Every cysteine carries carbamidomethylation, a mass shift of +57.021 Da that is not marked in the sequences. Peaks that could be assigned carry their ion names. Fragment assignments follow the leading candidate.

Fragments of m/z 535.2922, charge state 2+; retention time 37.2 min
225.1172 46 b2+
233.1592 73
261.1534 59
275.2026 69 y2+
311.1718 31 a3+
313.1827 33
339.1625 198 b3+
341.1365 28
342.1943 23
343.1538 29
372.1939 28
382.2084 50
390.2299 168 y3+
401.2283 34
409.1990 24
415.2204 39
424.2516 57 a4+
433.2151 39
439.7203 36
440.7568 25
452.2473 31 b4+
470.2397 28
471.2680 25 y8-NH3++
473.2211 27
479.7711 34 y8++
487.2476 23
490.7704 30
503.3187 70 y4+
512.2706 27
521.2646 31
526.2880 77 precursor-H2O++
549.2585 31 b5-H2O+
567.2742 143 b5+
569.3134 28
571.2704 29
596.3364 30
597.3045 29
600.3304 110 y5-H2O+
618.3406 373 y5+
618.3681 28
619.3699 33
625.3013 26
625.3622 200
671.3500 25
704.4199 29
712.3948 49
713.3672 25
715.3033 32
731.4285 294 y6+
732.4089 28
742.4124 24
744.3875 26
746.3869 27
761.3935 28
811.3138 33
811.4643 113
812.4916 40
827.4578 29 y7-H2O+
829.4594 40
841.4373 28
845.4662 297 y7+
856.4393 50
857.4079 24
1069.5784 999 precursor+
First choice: [-17.0265]-QLNLDIDKK (prob. 0.99)
Modifications: cyclisation to pyroglutamate on the N-terminus
Explained intensity: 64%
Backbone bonds with an ion: 7 of 8
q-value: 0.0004
Precursor neutral mass: 1068.570 Da
Order not shown by the fragments: none

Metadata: Digestion of the proteins employed trypsin.